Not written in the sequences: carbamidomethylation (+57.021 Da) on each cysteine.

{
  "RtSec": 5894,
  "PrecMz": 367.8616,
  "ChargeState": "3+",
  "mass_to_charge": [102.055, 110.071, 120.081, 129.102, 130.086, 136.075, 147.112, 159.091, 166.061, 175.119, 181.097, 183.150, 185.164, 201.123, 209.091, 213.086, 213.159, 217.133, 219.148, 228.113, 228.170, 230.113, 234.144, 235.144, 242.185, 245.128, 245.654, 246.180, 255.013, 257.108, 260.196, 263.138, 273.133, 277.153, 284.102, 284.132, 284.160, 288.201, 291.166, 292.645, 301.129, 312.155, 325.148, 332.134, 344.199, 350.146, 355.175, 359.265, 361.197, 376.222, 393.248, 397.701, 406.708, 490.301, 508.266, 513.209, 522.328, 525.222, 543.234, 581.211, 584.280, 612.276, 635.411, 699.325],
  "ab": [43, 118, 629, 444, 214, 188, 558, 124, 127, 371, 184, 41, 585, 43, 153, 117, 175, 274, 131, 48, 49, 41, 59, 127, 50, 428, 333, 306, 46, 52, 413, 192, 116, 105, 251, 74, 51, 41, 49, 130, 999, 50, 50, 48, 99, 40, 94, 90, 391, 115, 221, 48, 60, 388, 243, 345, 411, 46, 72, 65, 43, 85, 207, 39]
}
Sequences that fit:
#1 YHPDVPFVK 99%
Modified residues: none
Molecular formula: C54H76N12O13
Monoisotopic mass: 1100.5655 Da
Share of listed intensity explained: 52%
Bonds covered: 6 of 8
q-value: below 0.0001
Source protein: Band 3 anion transport protein (Slc4a1, P04919)
Protein positions: 836-844
Observed mass: 1100.563 Da
Interpreted peaks: y1 147.112, y2 246.180, y3 393.248, y4 490.301, y4^2+ 245.654, b2 301.129, b4 513.209, b4^2+ 257.108, b5 612.276, y1-H2O 129.102, y1-NH3 130.086, y2-H2O 228.170, y3-NH3 376.222, a2 273.133, a5 584.280, internal PD 213.086, internal PF-CO 217.133, internal PF 245.128, internal PDV 312.155, internal HPD 350.146, imm. H 110.071, imm. F 120.081, imm. Y 136.075

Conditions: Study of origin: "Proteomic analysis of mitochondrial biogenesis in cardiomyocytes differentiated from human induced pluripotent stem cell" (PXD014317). Organisms in this study: Homo sapiens and Mus musculus. Enzyme used for proteolysis: trypsin. Instrument = Q Exactive.